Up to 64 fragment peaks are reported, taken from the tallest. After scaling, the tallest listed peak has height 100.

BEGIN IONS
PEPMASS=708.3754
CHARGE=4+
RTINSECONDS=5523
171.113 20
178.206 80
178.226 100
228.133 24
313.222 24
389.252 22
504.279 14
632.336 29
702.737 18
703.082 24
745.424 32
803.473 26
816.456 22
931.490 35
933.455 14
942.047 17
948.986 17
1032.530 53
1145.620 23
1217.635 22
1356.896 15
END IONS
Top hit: GLGILSLK[+114.0429]QQEMMAALTDAIQDK[+114.0429]K
Probability: 0.35
Close rivals: none of these (prob. 0.65)
Measured neutral mass: 2829.472 Da
Fragment ions: 389.252: y2; 504.279: y3; 632.336: y4; 745.424: y5; 816.456: y6; 931.490: y7; 1032.530: y8; 1145.620: y9; 171.113: b2; 228.133: b3

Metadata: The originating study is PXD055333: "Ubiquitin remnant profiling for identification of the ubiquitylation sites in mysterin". The sample material stems from Homo sapiens. The sample: strain: HEK293T; material: cells; genotype: mysterin RING finger mutant (H4014N) overexpression; extract: K-ε-GG ubiquitin remnant peptide enrichment. For digestion, trypsin was used. The mass spectrometer used was Orbitrap Fusion Lumos, with HCD as the fragmentation method.